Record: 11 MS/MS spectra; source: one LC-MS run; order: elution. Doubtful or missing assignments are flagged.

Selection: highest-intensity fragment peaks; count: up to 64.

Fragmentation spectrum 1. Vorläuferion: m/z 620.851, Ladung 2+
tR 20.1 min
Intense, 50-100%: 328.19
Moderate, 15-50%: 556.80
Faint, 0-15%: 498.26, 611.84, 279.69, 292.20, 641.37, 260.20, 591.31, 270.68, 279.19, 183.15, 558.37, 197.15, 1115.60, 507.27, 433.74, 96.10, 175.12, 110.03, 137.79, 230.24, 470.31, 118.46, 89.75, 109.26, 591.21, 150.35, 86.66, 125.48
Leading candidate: no reliable match

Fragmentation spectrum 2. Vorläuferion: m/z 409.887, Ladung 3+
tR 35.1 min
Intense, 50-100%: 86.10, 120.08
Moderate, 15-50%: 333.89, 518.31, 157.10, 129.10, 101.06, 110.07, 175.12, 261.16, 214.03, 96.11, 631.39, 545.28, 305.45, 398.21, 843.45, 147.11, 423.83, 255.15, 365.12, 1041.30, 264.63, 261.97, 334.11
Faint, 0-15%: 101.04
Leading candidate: SPLSNALFHNK, fairly confident, 90%
Assignments:
Imm-L/I 86.10
Imm-H 110.07
Imm-F 120.08
y1-H2O 129.10
y1 147.11
a2 157.10
y2 261.16
y4-NH3++ 264.63
y3 398.21
y4 545.28
y7 843.45

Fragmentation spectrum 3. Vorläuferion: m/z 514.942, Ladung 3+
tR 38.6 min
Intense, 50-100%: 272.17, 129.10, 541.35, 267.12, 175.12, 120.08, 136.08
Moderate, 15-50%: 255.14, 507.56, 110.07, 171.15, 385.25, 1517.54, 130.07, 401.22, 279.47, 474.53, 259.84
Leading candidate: none found

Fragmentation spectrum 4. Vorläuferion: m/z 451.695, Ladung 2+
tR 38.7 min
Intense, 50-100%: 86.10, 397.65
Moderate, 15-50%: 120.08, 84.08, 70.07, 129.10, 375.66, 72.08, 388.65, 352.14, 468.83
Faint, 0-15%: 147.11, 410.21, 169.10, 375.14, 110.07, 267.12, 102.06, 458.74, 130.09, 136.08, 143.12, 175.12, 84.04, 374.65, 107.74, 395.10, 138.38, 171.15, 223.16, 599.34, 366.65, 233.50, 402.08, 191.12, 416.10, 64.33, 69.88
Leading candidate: no confident match

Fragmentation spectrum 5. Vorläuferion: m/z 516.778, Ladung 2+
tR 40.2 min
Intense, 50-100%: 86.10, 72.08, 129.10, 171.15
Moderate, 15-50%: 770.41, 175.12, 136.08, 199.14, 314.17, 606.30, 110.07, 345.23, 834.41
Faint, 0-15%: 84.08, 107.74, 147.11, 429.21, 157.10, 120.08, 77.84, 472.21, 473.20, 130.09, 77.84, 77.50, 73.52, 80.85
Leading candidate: VVDLLM(+15.99)GGGR, doubtful, 35%
Assignments:
Imm-V 72.08
Imm-L/I 86.10
a2 171.15
y1 175.12
b2 199.14
b3 314.17
y6 606.30
y8-CH4SO 770.41
y8 834.41

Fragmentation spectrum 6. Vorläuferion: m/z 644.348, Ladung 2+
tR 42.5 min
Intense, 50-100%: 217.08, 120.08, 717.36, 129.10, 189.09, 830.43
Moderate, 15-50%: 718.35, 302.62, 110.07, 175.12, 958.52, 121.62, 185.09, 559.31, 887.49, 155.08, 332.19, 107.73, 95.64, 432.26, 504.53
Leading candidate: SEIATNILNNAK, fairly confident, 90%
Assignments:
y1-H2O 129.10
a2 189.09
b2 217.08
y3 332.19
y5 559.31
y8 887.49
y9 958.52

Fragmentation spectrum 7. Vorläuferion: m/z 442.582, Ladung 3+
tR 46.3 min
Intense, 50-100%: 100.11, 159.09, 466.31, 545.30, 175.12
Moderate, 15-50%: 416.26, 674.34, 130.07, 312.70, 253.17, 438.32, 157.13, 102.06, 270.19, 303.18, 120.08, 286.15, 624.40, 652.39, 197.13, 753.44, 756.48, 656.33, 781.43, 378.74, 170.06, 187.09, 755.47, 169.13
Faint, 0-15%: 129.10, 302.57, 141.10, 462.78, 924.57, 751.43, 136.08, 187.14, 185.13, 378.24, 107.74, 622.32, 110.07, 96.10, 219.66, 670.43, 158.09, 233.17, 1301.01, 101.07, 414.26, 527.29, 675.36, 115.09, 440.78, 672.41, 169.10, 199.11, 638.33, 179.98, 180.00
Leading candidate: no peptide assigned

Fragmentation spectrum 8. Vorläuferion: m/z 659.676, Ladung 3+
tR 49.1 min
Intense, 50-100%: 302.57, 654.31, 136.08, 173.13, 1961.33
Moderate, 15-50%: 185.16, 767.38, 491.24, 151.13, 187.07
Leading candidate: SDSITEKPAPAILYVGC(+57.02)R, tentative, 60%
Assignments:
Imm-Y 136.08
y4 491.24
y5 654.31
y6 767.38

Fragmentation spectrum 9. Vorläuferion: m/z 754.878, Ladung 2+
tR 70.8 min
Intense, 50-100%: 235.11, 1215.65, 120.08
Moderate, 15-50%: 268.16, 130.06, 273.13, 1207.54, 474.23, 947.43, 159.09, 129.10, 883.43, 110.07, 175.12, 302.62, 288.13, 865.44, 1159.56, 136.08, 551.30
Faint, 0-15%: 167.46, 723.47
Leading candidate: unassigned

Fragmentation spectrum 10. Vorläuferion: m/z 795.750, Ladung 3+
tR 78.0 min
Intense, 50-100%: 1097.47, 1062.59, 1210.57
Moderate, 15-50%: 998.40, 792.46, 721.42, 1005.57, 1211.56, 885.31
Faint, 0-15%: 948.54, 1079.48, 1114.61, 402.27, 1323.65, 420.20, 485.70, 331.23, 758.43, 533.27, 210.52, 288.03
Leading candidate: not identified

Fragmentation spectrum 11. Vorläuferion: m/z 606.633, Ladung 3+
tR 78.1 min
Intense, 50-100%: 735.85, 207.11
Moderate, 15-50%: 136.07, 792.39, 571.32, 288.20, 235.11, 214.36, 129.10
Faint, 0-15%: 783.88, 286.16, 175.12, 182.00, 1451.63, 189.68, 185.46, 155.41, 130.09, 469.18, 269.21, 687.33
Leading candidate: no reliable match

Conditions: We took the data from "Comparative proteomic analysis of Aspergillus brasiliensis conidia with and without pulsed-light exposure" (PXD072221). The analysed material came from Aspergillus brasiliensis CBS 101740. Shotgun proteomics compared Aspergillus brasiliensis conidia exposed to a high-fluence pulsed-light treatment (xenon lamp) with untreated conidia, to assess molecular alterations such as oxidative damage. Four biological replicates per condition, label-free. The sample: strain: CBS 101740; material: conidia; treatment: pulsed light; dose: 1.24 J/cm2. Proteolysis was carried out with trypsin. For these measurements the instrument was Q Exactive HF.